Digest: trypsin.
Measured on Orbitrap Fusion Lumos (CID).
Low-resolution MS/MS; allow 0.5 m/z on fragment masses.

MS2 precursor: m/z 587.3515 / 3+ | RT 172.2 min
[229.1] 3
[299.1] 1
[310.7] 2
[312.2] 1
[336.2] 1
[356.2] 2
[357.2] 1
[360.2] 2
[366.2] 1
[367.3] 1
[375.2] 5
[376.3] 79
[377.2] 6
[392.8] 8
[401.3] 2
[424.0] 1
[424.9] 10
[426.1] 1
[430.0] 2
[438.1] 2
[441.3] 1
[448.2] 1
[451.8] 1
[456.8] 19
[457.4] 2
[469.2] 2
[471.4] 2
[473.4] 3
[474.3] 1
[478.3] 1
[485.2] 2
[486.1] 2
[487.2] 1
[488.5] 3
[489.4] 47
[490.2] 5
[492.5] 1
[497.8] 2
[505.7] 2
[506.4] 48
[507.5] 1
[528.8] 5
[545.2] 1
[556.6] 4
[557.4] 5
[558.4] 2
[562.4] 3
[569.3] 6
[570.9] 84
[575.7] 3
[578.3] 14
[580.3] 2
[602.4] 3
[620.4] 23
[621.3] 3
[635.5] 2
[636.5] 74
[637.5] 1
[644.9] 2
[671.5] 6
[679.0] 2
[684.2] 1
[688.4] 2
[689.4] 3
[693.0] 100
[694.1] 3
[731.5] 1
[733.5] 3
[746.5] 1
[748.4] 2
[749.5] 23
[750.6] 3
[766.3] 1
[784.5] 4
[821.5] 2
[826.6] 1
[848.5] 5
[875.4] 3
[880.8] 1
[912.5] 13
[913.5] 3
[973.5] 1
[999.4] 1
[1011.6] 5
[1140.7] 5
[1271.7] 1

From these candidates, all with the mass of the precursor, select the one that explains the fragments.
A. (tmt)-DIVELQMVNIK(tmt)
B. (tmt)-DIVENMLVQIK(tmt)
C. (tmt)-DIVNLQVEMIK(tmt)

Option: C; peptide: (tmt)-DIVNLQVEMIK(tmt).

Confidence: 0.99
Explained peaks: 376.3: y1; 489.4: y2; 620.4: y3; 749.5: y4; 375.2: y4²⁺; 848.5: y5; 424.9: y5²⁺; 557.4: b3; 671.5: b4; 784.5: b5; 392.8: b5²⁺; 912.5: b6; 456.8: b6²⁺; 1011.6: b7; 506.4: b7²⁺; 1140.7: b8; 570.9: b8²⁺; 636.5: b9²⁺; 693.0: b10²⁺; 471.4: y2-H2O; 377.2: y1 iso1; 490.2: y2 iso1; 558.4: b3 iso1; 621.3: y3 iso1; 750.6: y4 iso1; 913.5: b6 iso1